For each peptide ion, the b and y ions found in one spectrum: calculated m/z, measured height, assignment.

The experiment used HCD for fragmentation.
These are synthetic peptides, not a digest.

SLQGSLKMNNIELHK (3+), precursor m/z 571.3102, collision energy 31
147.113		119 = y1
201.123		508 = b2
284.172		279 = y2
320.195		13 = y5^2+
329.182		80 = b3
377.216		9 = y6^2+
397.256		149 = y3
434.238		10 = y7^2+
473.235		9 = b5
499.758		32 = y8^2+
526.298		227 = y4
537.274		17 = b10^2+
563.805		158 = y9^2+
620.348		93 = y10^2+
639.382		77 = y5
663.864		123 = y11^2+
692.374		999 = y12^2+
753.425		55 = y6
756.404		576 = y13^2+
812.946		8 = y14^2+
845.455		10 = b8
867.468		119 = y7
959.498		8 = b9
998.509		200 = y8
1073.541		14 = b10
1126.604		49 = y9
1239.688		9 = y10

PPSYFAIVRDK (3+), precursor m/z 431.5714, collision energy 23
147.113		133 = y1
315.700		52 = y5^2+
351.219		89 = y6^2+
445.208		168 = b4
517.309		438 = y4
549.801		158 = y9^2+
573.801		234 = b10^2+
592.277		199 = b5
598.327		999 = y10^2+
630.393		198 = y5
663.314		295 = b6
701.430		116 = y6

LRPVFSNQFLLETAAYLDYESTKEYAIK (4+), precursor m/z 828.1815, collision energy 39
147.113		843 = y1
251.150		125 = y6^3+
260.197		344 = y2
270.192		516 = b2
331.234		134 = y3
407.732		230 = b7^2+
466.314		532 = b4
470.261		153 = y8^2+
471.761		692 = b8^2+
494.297		287 = y4
545.296		368 = b9^2+
601.838		111 = b10^2+
613.382		633 = b5
623.340		238 = y5
673.827		126 = y11^2+
700.414		308 = b6
751.435		156 = y6
811.901		121 = y13^2+
814.457		472 = b7
847.420		125 = y14^2+
852.483		142 = y7
939.515		270 = y8
942.516		999 = b8
1068.557		212 = y9
1089.584		559 = b9
1202.668		298 = b10
1231.620		306 = y10
1346.647		301 = y11
1459.731		148 = y12

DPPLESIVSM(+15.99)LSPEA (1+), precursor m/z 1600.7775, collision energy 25
316.150		100 = y3
750.334		187 = y7
752.383		182 = b7
849.402		255 = y8
851.451		531 = b8
938.483		143 = b9
962.486		82 = y9
1085.518		291 = b10
1198.602		651 = b11
1285.634		999 = b12

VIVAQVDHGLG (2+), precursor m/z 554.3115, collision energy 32
189.123		40 = y2
213.160		920 = b2
312.228		180 = b3
383.204		223 = y4
448.235		35 = y9^2+
498.231		276 = y5
511.324		47 = b5
597.299		195 = y6
725.358		177 = y7
796.395		685 = y8
895.463		999 = y9
1008.547		74 = y10